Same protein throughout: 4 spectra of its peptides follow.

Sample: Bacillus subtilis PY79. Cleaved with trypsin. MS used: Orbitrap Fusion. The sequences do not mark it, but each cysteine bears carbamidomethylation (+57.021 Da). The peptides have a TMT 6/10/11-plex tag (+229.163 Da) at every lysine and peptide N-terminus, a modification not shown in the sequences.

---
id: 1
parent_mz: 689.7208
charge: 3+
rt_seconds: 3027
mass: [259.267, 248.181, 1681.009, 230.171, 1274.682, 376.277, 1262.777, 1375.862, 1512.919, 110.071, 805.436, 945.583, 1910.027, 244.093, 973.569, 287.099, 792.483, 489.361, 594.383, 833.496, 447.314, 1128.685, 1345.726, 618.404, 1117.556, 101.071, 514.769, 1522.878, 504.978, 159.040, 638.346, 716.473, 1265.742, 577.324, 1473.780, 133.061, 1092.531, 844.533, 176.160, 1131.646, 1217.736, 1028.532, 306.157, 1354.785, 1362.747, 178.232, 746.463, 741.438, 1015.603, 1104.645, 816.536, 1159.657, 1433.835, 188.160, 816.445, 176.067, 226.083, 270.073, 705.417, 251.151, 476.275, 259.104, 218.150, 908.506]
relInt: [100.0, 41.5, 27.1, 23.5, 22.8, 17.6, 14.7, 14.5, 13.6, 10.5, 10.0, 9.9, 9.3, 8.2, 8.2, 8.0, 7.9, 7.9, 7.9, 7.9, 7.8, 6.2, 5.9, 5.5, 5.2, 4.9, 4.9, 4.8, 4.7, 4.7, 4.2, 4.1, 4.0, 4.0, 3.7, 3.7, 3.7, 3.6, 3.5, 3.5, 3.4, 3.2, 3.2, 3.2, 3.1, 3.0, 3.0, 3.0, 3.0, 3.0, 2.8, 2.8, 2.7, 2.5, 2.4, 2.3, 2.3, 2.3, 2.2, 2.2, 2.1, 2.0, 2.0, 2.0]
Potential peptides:
1) KEQEWN(deam)AQFAK	99%
Ion assignments: 230.171 intact tag, 1274.682 b6, 376.277 y1, 945.583 a4, 973.569 b4, 594.383 y3, 447.314 y2, 1345.726 b7, 101.071 imm. Q, 716.473 b2, 1473.780 b8, 844.533 b3, 816.536 a3, 1159.657 b5, 705.417 y4-17, 908.506 y6

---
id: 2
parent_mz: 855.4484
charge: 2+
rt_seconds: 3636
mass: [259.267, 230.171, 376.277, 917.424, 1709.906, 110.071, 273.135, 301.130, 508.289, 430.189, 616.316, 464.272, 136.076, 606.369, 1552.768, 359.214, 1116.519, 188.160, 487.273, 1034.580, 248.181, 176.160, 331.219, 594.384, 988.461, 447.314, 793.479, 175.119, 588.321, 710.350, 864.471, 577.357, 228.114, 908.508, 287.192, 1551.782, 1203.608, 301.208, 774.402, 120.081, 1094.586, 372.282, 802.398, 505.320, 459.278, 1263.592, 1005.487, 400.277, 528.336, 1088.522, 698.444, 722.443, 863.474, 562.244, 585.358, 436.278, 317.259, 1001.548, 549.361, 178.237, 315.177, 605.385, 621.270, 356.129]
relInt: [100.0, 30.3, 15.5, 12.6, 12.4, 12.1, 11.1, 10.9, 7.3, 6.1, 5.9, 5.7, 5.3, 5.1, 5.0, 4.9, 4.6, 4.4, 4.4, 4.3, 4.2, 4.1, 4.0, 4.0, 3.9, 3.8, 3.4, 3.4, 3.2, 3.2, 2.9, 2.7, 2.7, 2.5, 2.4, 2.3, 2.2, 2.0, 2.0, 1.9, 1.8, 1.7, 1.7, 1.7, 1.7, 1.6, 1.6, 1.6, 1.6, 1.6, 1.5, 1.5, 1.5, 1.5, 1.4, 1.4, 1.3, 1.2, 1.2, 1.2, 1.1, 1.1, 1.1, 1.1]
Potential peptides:
1) EQEWN(deam)AQFAK	99%
Ion assignments: 230.171 intact tag, 376.277 y1, 917.424 b5, 1709.906 parent, 616.316 b3, 359.214 b1, 1116.519 b7, 487.273 b2, 331.219 a1, 594.384 y3, 988.461 b6, 447.314 y2, 793.479 y5, 588.321 a3, 577.357 y3-17, 908.508 y6, 774.402 a4, 120.081 imm. F, 1094.586 y7, 802.398 b4, 459.278 a2, 1263.592 b8, 1088.522 a7, 722.443 y4

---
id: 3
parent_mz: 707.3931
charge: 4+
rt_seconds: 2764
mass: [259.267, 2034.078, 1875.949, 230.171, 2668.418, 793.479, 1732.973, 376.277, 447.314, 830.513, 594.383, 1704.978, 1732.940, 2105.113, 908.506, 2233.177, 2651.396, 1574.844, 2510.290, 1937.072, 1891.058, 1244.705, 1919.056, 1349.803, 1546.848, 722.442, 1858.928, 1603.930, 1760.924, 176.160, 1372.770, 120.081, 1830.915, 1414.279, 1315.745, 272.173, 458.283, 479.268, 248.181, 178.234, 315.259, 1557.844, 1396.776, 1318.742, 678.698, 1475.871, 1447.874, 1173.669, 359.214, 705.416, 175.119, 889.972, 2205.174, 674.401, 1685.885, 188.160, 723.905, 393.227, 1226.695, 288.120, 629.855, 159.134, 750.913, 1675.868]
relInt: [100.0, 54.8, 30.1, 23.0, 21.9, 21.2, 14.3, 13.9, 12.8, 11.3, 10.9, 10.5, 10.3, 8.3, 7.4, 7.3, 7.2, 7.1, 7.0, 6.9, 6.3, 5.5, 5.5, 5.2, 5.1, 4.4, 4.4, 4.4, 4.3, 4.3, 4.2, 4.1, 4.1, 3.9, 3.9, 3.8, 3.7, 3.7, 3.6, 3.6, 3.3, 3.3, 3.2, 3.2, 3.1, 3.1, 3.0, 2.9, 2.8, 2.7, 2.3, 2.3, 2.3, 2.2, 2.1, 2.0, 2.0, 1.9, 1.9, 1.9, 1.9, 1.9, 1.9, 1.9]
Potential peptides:
1) ESGEKKEQEWN(deam)AQFAK	98%
Ion assignments: 2034.078 b11, 230.171 intact tag, 793.479 y5, 1732.973 b9, 376.277 y1, 447.314 y2, 594.383 y3, 1704.978 a9, 2105.113 b12, 908.506 y6, 2233.177 b13, 1891.058 a10, 1919.056 b10, 722.442 y4, 1603.930 b8, 120.081 imm. F, 678.698 b11^3+, 1475.871 b7, 1447.874 a7, 359.214 b1, 705.416 y4-17, 2205.174 a13

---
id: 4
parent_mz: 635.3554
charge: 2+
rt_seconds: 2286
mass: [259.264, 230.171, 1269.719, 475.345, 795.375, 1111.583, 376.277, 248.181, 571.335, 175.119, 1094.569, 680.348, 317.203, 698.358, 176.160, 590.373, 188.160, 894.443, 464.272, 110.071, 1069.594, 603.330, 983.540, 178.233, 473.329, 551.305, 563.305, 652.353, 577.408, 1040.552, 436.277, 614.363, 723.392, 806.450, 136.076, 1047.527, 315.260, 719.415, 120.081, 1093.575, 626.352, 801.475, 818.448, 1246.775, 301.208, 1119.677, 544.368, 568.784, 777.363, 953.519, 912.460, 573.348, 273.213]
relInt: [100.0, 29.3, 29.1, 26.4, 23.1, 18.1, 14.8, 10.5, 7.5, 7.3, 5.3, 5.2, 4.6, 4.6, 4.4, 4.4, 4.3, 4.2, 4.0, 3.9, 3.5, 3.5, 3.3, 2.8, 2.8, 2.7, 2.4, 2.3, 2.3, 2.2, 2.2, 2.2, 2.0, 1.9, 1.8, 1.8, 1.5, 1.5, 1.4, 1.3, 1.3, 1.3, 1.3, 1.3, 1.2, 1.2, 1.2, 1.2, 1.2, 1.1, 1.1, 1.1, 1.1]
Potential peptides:
1) SFSEN(deam)VK	99%
Ion assignments: 230.171 intact tag, 1269.719 parent, 475.345 y2, 795.375 b5, 376.277 y1, 680.348 b4, 317.203 b1, 590.373 y3, 894.443 b6, 464.272 b2, 551.305 b3, 652.353 a4, 436.277 a2, 806.450 y5, 719.415 y4, 120.081 imm. F, 626.352 parent-18^2+, 777.363 b5-18, 953.519 y6, 573.348 y3-17

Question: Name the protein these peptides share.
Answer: Transketolase (tkt, P45694).

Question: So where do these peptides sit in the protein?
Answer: SFSENVK (197-203), ESGEKKEQEWNAQFAK (302-317), KEQEWNAQFAK (307-317), EQEWNAQFAK (308-317).

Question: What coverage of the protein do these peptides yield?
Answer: Of 667 residues, they cover 23 (3%).